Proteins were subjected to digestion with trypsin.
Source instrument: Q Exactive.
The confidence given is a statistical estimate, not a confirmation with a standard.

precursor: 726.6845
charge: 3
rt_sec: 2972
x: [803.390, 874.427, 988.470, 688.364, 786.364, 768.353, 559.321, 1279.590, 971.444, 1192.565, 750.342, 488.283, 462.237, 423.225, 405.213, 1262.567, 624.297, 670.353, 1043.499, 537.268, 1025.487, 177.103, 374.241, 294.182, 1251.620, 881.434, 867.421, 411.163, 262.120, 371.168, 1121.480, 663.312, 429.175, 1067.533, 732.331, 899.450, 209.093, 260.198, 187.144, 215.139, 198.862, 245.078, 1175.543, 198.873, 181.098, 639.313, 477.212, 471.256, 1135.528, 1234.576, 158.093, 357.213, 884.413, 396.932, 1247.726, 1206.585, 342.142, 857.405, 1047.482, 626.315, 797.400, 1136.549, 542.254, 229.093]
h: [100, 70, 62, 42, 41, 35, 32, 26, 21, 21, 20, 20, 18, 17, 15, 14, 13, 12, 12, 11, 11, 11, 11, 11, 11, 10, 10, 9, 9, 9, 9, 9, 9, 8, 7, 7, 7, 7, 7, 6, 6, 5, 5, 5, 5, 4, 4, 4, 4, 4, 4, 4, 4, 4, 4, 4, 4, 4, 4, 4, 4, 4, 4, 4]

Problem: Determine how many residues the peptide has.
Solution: Number of residues: 22.

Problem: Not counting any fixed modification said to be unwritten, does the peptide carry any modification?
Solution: No.

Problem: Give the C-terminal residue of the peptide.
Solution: The residue is lysine (K).

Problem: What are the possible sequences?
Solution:
* EPITGGSGSISGFNADEANNLK | 0.99

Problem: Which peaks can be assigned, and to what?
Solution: [(187.144, "int IT-CO"), (209.093, "b2-H2O"), (215.139, "int IT"), (229.093, "int NN"), (245.078, "int DE"), (260.198, "y2"), (262.120, "int FN"), (357.213, "y3-NH3"), (374.241, "y3"), (405.213, "int ISGF"), (423.225, "b4-H2O"), (429.175, "int EANN"), (471.256, "y4-NH3"), (488.283, "y4"), (537.268, "b6-H2O"), (559.321, "y5"), (624.297, "b7-H2O"), (670.353, "y6-H2O"), (688.364, "y6"), (768.353, "b9-H2O"), (786.364, "b9"), (803.390, "y7"), (857.405, "y8-NH3"), (874.427, "y8"), (881.434, "b10-H2O"), (899.450, "b10"), (971.444, "y9-NH3"), (988.470, "y9"), (1025.487, "b12-H2O"), (1043.499, "b12"), (1135.528, "y10"), (1175.543, "y11-NH3"), (1192.565, "y11"), (1262.567, "y12-NH3"), (1279.590, "y12")]

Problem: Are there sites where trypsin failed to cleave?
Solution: Zero.

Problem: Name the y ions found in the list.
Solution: y2, y3, y4, y5, y6, y7, y8, y9, y10, y11 and y12.